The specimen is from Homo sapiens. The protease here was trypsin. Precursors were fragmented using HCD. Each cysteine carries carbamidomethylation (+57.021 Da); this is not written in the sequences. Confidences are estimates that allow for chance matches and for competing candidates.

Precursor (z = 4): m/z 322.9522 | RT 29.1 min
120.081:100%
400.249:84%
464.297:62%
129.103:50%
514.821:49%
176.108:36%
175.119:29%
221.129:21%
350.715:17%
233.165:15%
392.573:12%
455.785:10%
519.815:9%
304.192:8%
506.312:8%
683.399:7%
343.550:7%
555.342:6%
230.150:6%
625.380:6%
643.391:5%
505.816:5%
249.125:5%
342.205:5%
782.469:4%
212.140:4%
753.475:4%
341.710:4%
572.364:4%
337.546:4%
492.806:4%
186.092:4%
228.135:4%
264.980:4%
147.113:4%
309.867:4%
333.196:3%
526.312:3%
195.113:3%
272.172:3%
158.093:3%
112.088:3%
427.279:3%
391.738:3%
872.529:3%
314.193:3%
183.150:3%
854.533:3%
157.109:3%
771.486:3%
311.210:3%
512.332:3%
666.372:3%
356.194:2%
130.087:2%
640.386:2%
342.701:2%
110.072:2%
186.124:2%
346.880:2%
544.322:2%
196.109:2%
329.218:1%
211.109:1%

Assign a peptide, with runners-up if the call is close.
LFTKVQQIRR (99%)

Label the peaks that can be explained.
| m/z | ion |
|---|---|
| 112.09 | imm(R-NH3) |
| 120.08 | imm(F) |
| 157.11 | y1-H2O |
| 158.09 | y1-NH3 |
| 175.12 | y1 |
| 212.14 | internal TK-H2O |
| 221.13 | internal FT-CO |
| 228.14 | internal VQ |
| 230.15 | internal TK |
| 233.17 | a2 |
| 249.13 | internal FT |
| 309.87 | y7+++ |
| 311.21 | internal TKV-H2O |
| 314.19 | y2-NH3 |
| 329.22 | internal TKV |
| 342.21 | y5-NH3++ |
| 343.55 | y8+++ |
| 350.72 | y5++ |
| 356.19 | internal VQQ |
| 391.74 | y6-NH3++ |
| 392.57 | y9+++ |
| 400.25 | y6++ |
| 427.28 | y3-NH3 |
| 455.79 | y7-NH3++ |
| 464.30 | y7++ |
| 505.82 | y8-H2O++ |
| 506.31 | y8-NH3++ |
| 514.82 | y8++ |
| 526.31 | internal QQIR |
| 555.34 | y4-NH3 |
| 572.36 | y4 |
| 683.40 | y5-NH3 |
| 782.47 | y6-NH3 |

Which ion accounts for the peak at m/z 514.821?
The peak at m/z 514.821 comes from y8++, that is, the last 8 residues (TKVQQIRR), charge 2+.

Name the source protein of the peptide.
5'-nucleotidase (NT5E, P21589), residues 64 to 73.

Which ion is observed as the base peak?
At m/z 120.081 the ion is imm(F), which denotes the immonium ion of phenylalanine.

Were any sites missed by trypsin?
2 missed: after K4 and R9.